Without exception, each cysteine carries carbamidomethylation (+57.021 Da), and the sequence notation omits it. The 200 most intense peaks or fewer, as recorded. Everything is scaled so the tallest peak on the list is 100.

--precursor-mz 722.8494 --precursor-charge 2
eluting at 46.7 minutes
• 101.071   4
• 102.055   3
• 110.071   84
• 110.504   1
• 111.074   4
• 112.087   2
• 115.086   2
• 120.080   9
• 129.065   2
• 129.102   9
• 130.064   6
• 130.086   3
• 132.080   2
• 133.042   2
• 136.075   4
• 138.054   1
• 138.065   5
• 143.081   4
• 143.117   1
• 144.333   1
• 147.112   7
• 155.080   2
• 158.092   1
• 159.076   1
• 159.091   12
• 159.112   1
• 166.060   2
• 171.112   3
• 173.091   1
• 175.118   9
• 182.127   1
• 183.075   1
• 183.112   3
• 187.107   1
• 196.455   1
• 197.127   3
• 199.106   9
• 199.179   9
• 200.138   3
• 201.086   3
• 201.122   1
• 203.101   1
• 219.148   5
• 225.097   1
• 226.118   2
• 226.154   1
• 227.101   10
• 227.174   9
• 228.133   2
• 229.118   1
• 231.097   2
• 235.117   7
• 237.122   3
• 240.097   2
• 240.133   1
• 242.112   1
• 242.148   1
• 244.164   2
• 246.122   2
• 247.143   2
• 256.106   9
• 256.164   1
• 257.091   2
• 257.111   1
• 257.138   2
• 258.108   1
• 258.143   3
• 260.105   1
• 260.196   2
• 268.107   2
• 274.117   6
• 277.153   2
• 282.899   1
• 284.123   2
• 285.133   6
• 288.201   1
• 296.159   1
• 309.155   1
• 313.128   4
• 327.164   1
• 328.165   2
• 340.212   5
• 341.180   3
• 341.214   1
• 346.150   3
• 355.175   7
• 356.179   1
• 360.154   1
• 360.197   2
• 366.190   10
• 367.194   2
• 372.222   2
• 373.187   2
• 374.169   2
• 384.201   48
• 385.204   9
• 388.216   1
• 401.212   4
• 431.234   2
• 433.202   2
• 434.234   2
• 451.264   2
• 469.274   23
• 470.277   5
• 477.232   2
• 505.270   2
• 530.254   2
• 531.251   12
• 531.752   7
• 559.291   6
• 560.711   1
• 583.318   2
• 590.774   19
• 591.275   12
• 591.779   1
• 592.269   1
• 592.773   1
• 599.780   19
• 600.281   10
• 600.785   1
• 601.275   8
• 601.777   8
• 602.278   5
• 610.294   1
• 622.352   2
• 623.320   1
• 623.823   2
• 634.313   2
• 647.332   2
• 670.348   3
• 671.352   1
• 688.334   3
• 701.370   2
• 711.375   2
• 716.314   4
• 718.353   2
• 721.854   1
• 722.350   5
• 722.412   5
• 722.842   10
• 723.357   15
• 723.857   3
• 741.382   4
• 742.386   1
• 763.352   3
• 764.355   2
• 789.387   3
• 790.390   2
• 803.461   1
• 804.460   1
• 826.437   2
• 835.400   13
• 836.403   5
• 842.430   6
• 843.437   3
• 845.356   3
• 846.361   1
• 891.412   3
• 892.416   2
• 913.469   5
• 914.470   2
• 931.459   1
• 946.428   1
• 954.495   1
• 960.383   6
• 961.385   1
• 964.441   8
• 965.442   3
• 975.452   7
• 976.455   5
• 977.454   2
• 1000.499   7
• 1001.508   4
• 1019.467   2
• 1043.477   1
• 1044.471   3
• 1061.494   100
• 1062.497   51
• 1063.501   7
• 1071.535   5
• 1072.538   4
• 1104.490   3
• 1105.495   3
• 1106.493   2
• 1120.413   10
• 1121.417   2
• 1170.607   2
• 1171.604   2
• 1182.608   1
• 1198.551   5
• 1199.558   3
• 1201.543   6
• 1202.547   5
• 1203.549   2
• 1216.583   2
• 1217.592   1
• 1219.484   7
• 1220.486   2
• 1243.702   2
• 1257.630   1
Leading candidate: VFHPEFEQAGQR
Certainty: high, 99%
Calculated mass: 1443.6895 Da
Mass error: -3.6 ppm
Explained intensity: 54%
Protein: Gelsolin (GSN, A0A671U3D8)
Position in protein: 55-66
Precursor neutral mass: 1443.684 Da
Order taken from the database: V1-F2, G10-Q11
Fragment annotation:
y9: 1061.494
Imm-H: 110.071
y9 13C: 1062.497
b3: 384.201
y10++: 599.780
y10-H2O++: 590.774
y7: 835.400
y9++: 531.251
y10-H2O++ 13C: 591.275
y10++ 13C: 600.281
b3-H2O: 366.190
precursor++: 722.842
internal PE: 227.101
internal PE-CO: 199.106
Imm-F: 120.080
b3 13C: 385.204
y1: 175.118
y8: 964.441
y9 13C2: 1063.501
internal HP: 235.117
y9++ 13C: 531.752
internal FH: 285.133
y5: 559.291
y10: 1198.551
a2: 219.148
y7 13C: 836.403
Imm-H 13C: 111.074
Imm-Q: 101.071
y9-NH3: 1044.471
y8 13C: 965.442
Imm-E: 102.055
y10 13C: 1199.558
y6: 688.334
y4: 431.234
internal FH-CO: 257.138
internal EQ-H2O: 240.097
internal PEF: 374.169
y3: 360.197
b2: 247.143
Imm-R-NH3: 112.087
b3-H2O 13C: 367.194
internal AG: 129.065
y10++ 13C2: 600.785
internal EQ: 258.108
y1-NH3: 158.092
y9-H2O: 1043.477
y10-H2O++ 13C2: 591.779
y8-H2O: 946.428
b5: 610.294
Apparently also in the isolation window: WSVASATASNPPQK (2+), giving y1 147.112, b2 274.117, y3 372.222, b3 373.187, y4 469.274, y5 583.318, y6 670.348, y7 741.382, y8 842.430, y9 913.469, b10 975.452, y10 1000.499, y11 1071.535, y12 1170.607, y13 1257.630

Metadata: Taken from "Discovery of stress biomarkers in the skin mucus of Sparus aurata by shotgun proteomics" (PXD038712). organism=Sparus aurata. Enzymatic digestion was performed using trypsin. Instrument | Q Exactive.